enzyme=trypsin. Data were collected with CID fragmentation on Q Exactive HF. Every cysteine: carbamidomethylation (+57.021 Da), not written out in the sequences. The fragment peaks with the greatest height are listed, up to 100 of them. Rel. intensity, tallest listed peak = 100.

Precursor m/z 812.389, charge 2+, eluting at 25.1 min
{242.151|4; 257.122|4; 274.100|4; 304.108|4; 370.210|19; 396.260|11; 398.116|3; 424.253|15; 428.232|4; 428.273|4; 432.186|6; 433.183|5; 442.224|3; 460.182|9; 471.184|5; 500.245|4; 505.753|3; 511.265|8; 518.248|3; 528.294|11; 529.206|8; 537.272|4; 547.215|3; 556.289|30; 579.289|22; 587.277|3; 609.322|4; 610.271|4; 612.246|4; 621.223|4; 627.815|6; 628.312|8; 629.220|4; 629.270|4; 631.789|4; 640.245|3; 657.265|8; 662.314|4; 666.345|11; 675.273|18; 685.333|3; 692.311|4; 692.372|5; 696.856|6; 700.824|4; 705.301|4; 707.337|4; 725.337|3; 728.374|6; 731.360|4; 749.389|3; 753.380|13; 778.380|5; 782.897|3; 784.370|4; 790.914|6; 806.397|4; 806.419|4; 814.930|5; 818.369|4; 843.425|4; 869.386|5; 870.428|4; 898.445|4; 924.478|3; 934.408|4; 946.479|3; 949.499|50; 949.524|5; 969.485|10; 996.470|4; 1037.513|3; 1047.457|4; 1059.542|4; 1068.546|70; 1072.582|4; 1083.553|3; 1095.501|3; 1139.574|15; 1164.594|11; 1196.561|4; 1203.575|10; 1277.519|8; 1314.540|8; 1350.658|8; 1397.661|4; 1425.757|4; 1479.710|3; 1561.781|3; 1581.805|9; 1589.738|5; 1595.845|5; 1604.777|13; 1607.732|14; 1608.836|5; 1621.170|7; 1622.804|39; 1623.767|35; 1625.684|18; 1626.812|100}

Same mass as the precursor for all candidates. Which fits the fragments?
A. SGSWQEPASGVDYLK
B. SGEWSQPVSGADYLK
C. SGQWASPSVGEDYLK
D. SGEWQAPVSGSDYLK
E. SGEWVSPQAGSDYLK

B - SGEWSQPVSGADYLK. Matching b and y ions: 4 for A, 11 for B, 1 for C, 5 for D and 6 for E.

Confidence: near certain, 99%
Ion assignments: 609.322 is y5; 666.345 is y6; 753.380 is y7; 949.499 is y9; 1164.594 is y11; 1350.658 is y12; 1479.710 is y13; 274.100 is b3; 460.182 is b4; 547.215 is b5; 675.273 is b6; 1059.542 is y10-H2O; 731.360 is y13-H2O²⁺; 529.206 is b5-H2O; 657.265 is b6-H2O; 432.186 is a4; 1623.767 is precursor